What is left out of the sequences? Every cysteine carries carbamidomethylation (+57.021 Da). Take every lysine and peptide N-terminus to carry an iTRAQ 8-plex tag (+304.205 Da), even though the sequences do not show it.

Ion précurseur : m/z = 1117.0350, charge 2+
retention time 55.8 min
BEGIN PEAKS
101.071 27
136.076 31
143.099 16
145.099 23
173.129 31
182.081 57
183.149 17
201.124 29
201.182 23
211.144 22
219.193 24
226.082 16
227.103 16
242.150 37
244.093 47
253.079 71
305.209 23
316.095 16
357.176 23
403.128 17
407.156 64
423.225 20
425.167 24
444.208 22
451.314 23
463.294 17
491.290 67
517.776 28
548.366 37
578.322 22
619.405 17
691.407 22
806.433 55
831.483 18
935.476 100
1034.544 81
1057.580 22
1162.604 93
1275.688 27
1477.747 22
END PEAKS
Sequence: WSLDEVQLSDMSLQDY
Posterior probability: 99%
Other candidates: none close
Modified residues: only the fixed ones | Formula: C91[13C]7H149N22[15N]O34S | Precursor error: -0.4 ppm | Matched intensity: 67% | Cleavages seen: 11 of 15 | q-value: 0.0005 | Protein: Small ribosomal subunit protein uS7 domain-containing protein (C7M84_023744, A0A423U2Y2) | Position in protein: 29-44 | Organism: Penaeus vannamei | Measured neutral mass: 2232.055 Da
Peaks accounted for: 935.476 is b5+; 1162.604 is b7+; 1034.544 is b6+; 491.290 is b1+; 407.156 is y3-H2O+; 182.081 is y1+; 806.433 is b4+; 244.093 is int(QD); 242.150 is int(QL); 136.076 is Imm-Y; 173.129 is int(SL-CO); 201.124 is int(SL); 1275.688 is b8+; 101.071 is Imm-Q; 425.167 is y3+; 357.176 is int(EVQ); 444.208 is int(QLSD); 578.322 is b2+; 1477.747 is b10+; 691.407 is b3+; 463.294 is a1+

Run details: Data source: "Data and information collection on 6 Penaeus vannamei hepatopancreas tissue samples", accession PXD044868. Source organism: Penaeus vannamei. Experimental condition: material: hepatopancreas; treatment: white spot syndrome virus infection; time: 12 h post infection. Peptides were produced with trypsin as the protease. The instrument used was Q Exactive HF.